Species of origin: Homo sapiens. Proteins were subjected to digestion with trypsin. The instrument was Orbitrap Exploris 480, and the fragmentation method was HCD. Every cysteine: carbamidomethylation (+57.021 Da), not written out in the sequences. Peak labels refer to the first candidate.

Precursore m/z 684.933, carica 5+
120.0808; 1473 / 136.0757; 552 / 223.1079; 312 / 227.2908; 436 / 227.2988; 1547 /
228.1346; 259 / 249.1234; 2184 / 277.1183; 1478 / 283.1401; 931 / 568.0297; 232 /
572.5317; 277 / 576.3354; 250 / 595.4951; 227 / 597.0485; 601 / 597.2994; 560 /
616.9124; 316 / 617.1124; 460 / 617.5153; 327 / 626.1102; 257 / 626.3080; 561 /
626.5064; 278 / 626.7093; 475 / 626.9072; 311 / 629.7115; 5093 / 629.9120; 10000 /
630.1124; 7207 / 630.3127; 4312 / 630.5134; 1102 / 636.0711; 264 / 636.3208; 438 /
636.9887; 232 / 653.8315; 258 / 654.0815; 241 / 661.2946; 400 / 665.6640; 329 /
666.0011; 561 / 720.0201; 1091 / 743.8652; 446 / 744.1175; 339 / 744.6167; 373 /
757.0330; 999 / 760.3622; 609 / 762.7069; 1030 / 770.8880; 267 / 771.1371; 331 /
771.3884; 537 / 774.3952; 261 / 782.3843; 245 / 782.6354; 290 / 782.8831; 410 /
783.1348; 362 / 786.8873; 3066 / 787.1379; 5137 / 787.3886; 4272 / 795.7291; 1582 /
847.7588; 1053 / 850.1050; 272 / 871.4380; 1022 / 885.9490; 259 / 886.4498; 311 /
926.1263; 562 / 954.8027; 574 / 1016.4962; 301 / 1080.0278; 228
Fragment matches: 576.3354 y10^2+, 885.9490 y15^2+, 665.6640 y17^3+, 720.0201 y18^3+, 762.7069 y19^3+, 795.7291 y20^3+, 847.7588 y22^3+, 871.4380 y23^3+, 954.8027 y25^3+, 1016.4962 y27^3+, 629.7115 y28^5+, 277.1183 b2, 228.1346 y4-NH3^2+, 249.1234 a2, 120.0808 F immonium, 136.0757 Y immonium, 629.9120 y28^5+ 13C, 630.1124 y28^5+ 13C2, 630.3127 y28^5+ 13C3, 666.0011 y17^3+ 13C, 886.4498 y15^2+ 13C
Candidate peptides:
* FEPGQSYAGVVQYSHSQM(+15.99)QEHVSLRSPSIR: 0.90
Calculated monoisotopic mass: 3419.6317 Da
Matched intensity: 58%
Bonds covered: 11 of 29
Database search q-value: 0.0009
Protein match: Collagen alpha-1(VI) chain (COL6A1, P12109)
Location: 653-682
Residues whose order the peaks leave open: F1-E2, G4-Q5, S6-Y7, G9-V10, S14-H15, S16-E20, H21-R30